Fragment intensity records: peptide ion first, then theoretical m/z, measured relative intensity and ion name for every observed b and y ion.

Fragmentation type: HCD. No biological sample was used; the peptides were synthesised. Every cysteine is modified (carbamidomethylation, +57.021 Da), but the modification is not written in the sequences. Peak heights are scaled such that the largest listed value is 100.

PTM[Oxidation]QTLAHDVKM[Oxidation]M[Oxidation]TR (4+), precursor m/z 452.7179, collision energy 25
350.500,33 <y8 3+>
399.204,67 <y6 2+>
448.718,100 <b8 2+>
456.717,33 <y7 2+>
506.232,67 <b9 2+>
525.247,67 <y8 2+>
537.255,50 <y13 3+>
560.766,83 <y9 2+>
570.937,83 <y14 3+>
575.249,33 <b5>
617.308,17 <y10 2+>

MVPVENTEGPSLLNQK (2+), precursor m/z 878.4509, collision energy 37
147.113,26 <y1>
231.116,21 <b2>
275.171,21 <y2>
328.169,15 <b3>
389.214,100 <y3>
502.298,49 <y4>
615.382,25 <y5>
799.467,49 <y7>
856.489,99 <y8>
985.531,29 <y9>
1086.579,28 <y10>
1200.622,32 <y11>
1329.664,39 <y12>
1428.733,12 <y13>
1525.786,17 <y14>

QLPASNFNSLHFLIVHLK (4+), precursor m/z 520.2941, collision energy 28
147.113,29 <y1>
242.150,43 <b2>
260.197,10 <y2>
397.256,19 <y3>
496.324,20 <y4>
497.272,46 <b5>
503.813,36 <y8 2+>
560.355,9 <y9 2+>
603.872,71 <y10 2+>
609.408,16 <y5>
611.315,27 <b6>
613.009,100 <y16 3+>
660.893,96 <y11 2+>
722.492,9 <y6>
734.427,47 <y12 2+>
834.965,20 <y14 2+>
869.561,30 <y7>
1006.620,9 <y8>

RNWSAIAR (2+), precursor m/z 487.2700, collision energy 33
175.119,100 <y1>
246.156,6 <y2>
271.151,5 <b2>
359.240,5 <y3>
430.277,7 <y4>
457.231,3 <b3>
517.309,13 <y5>
544.263,6 <b4>
615.300,46 <b5>
703.389,27 <y6>
728.384,41 <b6>
799.421,36 <b7>
817.432,52 <y7>

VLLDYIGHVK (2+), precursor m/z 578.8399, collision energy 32
147.113,5 <y1>
213.160,59 <b2>
246.181,5 <y2>
326.244,3 <b3>
383.240,9 <y3>
416.222,1 <y7 2+>
440.262,27 <y4>
441.271,6 <b4>
472.764,9 <y8 2+>
529.306,5 <y9 2+>
553.346,18 <y5>
604.334,1 <b5>
716.409,33 <y6>
717.418,5 <b6>
831.436,67 <y7>
911.499,3 <b8>
944.520,100 <y8>
1057.604,14 <y9>

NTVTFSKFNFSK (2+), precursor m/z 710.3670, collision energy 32
147.113,16 <y1>
216.098,92 <b2>
234.145,27 <y2>
315.166,23 <b3>
381.213,11 <y3>
416.214,13 <b4>
429.229,3 <y7 2+>
495.256,22 <y4>
502.764,10 <y8 2+>
520.264,3 <b9 2+>
553.287,25 <y9 2+>
602.822,23 <y10 2+>
642.325,37 <y5>
650.314,2 <b6>
653.346,12 <y11 2+>
770.420,17 <y6>
857.452,52 <y7>
925.478,3 <b8>
1004.520,49 <y8>
1039.521,3 <b9>
1105.568,100 <y9>
1186.589,5 <b10>
1204.636,33 <y10>
1305.684,1 <y11>

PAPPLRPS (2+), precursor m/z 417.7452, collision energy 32
106.050,2 <y1>
169.097,19 <b2>
203.103,4 <y2>
285.174,28 <y5 2+>
333.700,67 <y6 2+>
359.204,2 <y3>
472.288,9 <y4>
569.341,100 <y5>
666.393,66 <y6>
737.430,14 <y7>

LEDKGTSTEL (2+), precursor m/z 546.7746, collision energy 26
132.102,53 <y1>
243.134,100 <b2>
261.145,14 <y2>
358.161,5 <b3>
362.192,5 <y3>
416.706,5 <b8 2+>
449.224,7 <y4>
481.227,36 <b9 2+>
486.256,4 <b4>
490.233,6 <y9 2+>
543.277,2 <b5>
607.293,2 <y6>
644.325,16 <b6>
731.357,16 <b7>
735.388,6 <y7>
832.405,44 <b8>
850.415,72 <y8>
961.447,80 <b9>
979.458,31 <y9>